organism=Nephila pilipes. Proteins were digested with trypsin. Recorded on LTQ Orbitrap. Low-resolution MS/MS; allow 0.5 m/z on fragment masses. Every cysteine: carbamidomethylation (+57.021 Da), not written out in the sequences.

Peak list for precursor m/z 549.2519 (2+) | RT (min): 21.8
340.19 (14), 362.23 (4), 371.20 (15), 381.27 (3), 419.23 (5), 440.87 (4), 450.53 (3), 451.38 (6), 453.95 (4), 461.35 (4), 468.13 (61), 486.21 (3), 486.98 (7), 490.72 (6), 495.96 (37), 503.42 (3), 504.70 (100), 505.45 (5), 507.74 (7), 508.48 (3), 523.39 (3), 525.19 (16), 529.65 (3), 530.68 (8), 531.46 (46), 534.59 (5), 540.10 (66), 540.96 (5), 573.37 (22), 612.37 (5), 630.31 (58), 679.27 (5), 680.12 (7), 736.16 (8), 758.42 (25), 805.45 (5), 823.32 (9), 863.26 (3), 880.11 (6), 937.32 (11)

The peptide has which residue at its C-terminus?
A (alanine).

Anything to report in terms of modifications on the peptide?
No.

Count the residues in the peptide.
It has 14 residues.

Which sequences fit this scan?
GPGQQGPGGSGGAA (high)

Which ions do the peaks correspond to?
* 340.19 = b4
* 362.23 = y5
* 419.23 = y6
* 468.13 = b5
* 525.19 = b6
* 540.10 = precursor-H2O++
* 573.37 = y8
* 612.37 = y9-H2O
* 630.31 = y9
* 679.27 = b8
* 736.16 = b9
* 758.42 = y10
* 805.45 = b10-H2O
* 823.32 = b10
* 863.26 = b11-NH3
* 937.32 = b12